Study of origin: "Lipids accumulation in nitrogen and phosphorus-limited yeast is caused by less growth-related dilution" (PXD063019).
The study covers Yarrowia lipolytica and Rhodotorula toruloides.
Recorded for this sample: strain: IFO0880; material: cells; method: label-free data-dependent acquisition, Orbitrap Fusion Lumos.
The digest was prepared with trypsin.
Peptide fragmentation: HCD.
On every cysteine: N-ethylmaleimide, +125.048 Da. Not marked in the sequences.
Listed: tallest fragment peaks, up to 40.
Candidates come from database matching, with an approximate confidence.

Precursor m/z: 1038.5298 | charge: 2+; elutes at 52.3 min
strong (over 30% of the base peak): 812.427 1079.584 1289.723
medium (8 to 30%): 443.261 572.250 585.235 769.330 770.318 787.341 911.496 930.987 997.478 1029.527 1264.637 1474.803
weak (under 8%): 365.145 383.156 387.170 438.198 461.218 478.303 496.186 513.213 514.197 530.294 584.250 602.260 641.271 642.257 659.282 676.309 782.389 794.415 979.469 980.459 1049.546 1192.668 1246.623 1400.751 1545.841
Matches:
1. QSPSMAGQPLPAVPGGASPQAK, probability 99%
Calculated monoisotopic mass: 2075.0470 Da
Error: -0.9 ppm
Measured neutral mass: 2075.045 Da
Order taken from the database: Q1-S2, P3-M5, P11-A12, P14-A17, P19-K22
Ion assignments: 383.156 (b4-NH3), 387.170 (internal PSMA), 443.261 (y4), 478.303 (internal PLPAV), 513.213 (b5-H2O), 514.197 (b5-NH3), 530.294 (y5), 572.250 (internal PSMAGQ), 584.250 (b6-H2O), 585.235 (b6-NH3), 602.260 (b6), 641.271 (b7-H2O), 642.257 (b7-NH3), 659.282 (b7), 769.330 (b8-H2O), 770.318 (b8-NH3), 787.341 (b8), 794.415 (y9-H2O), 812.427 (y9), 911.496 (y10), 930.987 (y20²⁺), 979.469 (b10-H2O), 980.459 (b10-NH3), 997.478 (b10), 1029.527 (prec-H2O²⁺), 1079.584 (y12), 1192.668 (y13), 1246.623 (b13-H2O), 1264.637 (b13), 1289.723 (y14), 1400.751 (y15-NH3), 1474.803 (y16), 1545.841 (y17)